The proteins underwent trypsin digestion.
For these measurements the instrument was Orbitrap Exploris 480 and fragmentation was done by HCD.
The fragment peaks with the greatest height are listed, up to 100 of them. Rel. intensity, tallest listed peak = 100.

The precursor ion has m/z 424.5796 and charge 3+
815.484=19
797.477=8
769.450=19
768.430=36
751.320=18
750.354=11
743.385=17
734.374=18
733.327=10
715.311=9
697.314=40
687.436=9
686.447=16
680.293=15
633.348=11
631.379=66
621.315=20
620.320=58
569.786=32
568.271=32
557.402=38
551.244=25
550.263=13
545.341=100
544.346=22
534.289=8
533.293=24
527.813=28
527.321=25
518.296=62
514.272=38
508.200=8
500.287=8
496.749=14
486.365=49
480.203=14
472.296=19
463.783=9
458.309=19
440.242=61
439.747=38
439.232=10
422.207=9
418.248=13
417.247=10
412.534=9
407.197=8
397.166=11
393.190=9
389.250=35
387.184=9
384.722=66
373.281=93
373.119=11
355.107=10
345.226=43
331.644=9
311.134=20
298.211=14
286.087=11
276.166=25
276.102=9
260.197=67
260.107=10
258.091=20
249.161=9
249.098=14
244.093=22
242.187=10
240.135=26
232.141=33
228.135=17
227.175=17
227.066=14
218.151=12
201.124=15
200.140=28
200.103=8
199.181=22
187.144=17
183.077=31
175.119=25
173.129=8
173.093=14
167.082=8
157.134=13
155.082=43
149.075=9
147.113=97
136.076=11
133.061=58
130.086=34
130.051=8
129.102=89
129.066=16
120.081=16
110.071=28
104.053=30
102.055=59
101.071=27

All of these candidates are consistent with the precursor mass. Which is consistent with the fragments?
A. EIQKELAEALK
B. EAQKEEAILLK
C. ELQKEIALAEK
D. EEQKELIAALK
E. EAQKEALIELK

The answer is B.

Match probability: 99%
Assigned peaks: 147.11 y1 | 260.20 y2 | 373.28 y3 | 187.14 y3²⁺ | 486.37 y4 | 557.40 y5 | 686.45 y6 | 815.48 y7 | 472.30 y8²⁺ | 129.10 y1-H2O | 130.09 y1-NH3 | 242.19 y2-H2O | 797.48 y7-H2O | 463.78 y8-NH3²⁺ | 527.32 y9-H2O²⁺ | 527.81 y9-NH3²⁺ | 183.08 b2-H2O | 311.13 b3-H2O | 439.23 b4-H2O | 568.27 b5-H2O | 697.31 b6-H2O | 102.06 a1 | 173.09 a2 | 298.21 internal AIL | 101.07 Q immonium